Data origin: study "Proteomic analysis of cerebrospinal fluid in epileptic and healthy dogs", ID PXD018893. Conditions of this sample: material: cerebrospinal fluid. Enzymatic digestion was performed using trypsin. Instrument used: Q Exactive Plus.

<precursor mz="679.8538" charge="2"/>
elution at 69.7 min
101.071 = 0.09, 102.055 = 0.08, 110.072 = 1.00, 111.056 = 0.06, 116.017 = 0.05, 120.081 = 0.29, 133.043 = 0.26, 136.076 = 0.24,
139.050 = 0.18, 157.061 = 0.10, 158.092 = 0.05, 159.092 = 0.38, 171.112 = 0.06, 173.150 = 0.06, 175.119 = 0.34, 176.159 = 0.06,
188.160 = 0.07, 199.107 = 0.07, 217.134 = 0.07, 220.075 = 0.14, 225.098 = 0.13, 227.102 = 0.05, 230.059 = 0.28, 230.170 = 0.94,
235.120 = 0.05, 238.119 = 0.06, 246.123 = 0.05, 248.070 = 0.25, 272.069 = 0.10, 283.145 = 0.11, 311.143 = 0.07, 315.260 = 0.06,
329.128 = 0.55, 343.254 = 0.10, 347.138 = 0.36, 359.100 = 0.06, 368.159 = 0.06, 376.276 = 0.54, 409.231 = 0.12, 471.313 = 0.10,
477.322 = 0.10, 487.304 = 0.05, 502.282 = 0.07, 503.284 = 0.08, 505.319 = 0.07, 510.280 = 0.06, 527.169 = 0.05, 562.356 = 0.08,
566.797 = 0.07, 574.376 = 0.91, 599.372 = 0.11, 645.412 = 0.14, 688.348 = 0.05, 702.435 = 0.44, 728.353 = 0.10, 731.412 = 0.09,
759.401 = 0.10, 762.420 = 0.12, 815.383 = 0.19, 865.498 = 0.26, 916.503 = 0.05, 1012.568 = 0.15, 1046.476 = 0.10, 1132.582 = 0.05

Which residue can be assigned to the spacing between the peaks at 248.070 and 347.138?
The gap comes to 99.068. The residue that fits is valine (V), residue mass 99.068.

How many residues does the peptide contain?
10 residues in total.

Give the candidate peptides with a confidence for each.
C(cam)SVFYGAPTK(tmt) - 0.99

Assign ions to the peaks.
mz,ion
120.081,imm(F)
133.043,a1
136.076,imm(Y)
171.112,int. PT-28
199.107,int. PT
220.075,a2
230.059,b2-18
230.170,cleaved tag
248.070,b2
329.128,b3-18
347.138,b3
368.159,int. FYG
376.276,y1
477.322,y2
574.376,y3
645.412,y4
702.435,y5
865.498,y6
1012.568,y7

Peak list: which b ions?
b2 and b3.

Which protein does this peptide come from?
C4a anaphylatoxin (SKIC2, A0A8I3NH95), residues 1720 to 1729 (shared; other genes: 1).

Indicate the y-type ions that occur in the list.
y1, y2, y3, y4, y5, y6 and y7.